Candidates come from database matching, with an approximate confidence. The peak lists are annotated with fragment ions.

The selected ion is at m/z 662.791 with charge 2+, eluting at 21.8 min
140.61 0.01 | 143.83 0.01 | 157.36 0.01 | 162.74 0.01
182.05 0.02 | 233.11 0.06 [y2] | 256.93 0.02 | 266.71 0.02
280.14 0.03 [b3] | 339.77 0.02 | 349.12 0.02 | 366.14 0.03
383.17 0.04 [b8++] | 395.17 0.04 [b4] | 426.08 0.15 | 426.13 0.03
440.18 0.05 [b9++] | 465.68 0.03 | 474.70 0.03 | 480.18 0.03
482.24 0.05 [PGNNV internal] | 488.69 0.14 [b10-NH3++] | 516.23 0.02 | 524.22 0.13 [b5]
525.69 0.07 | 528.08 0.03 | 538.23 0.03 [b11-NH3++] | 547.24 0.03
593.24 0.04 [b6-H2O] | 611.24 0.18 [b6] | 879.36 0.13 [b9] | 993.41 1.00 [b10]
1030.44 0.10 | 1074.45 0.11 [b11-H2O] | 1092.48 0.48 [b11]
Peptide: AAHDESPGNNVVD
Match confidence: 99%
Mods: none | Molecular formula: C53H81N17O23 | Calculated mass: 1323.5691 Da | Matched intensity: 77% | Cleavages seen: 8 of 12 | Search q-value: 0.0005 | Observed mass: 1323.567 Da | Specificity: one end was not made by the enzyme | Residues whose order the peaks leave open: A1-H3, P7-G8, V12-D13

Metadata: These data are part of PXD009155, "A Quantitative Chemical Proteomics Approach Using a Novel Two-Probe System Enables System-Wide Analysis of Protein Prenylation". The study's record names Homo sapiens and Mus musculus. Digested with trypsin. Note that the instrument was Q Exactive.